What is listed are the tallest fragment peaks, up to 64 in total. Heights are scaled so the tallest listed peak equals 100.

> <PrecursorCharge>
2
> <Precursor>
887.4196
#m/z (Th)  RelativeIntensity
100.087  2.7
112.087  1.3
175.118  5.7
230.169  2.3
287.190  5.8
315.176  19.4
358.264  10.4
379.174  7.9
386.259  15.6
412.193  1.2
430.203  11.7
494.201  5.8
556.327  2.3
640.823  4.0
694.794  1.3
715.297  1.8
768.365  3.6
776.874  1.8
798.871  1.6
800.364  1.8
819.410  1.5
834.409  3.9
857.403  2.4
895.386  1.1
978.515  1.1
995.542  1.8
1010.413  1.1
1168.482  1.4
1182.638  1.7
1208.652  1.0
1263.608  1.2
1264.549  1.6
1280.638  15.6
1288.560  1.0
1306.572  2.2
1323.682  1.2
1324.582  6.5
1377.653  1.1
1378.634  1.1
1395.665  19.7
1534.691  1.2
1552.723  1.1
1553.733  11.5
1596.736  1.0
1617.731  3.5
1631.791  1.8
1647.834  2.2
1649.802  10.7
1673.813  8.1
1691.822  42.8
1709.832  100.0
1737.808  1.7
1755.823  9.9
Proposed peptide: (tmt)-GVP(ox)GP(ox)P(ox)GRP(ox)GDDGM(ox)R
Conf.: likely
Measured neutral mass: 1772.825 Da
Annotated peaks:
112.087,immonium R-NH3
175.118,y(1)
230.169,cleaved tag
287.190,b(1)
315.176,y(3)-CH4SO
358.264,a(2)
379.174,y(3)
386.259,b(2)
430.203,y(4)-CH4SO
494.201,y(4)
556.327,b(4)
640.823,b(11)^2
694.794,y(13)^2
715.297,y(7)-CH4SO
800.364,b(14)^2
978.515,b(8)-NH3
995.542,b(8)
1263.608,b(11)-NH3
1280.638,b(11)
1324.582,y(13)-CH4SO
1377.653,b(12)-H2O
1378.634,b(12)-NH3
1395.665,b(12)

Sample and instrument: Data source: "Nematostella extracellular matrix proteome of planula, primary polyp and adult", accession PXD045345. Taxonomy: Nematostella vectensis. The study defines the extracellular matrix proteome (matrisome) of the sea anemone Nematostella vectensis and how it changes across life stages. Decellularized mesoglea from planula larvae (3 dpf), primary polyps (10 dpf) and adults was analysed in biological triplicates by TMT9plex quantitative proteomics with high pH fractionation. Sample details: material: decellularized mesoglea (extracellular matrix). Peptides were produced with trypsin as the protease. What were the spectra measured on? Q Exactive.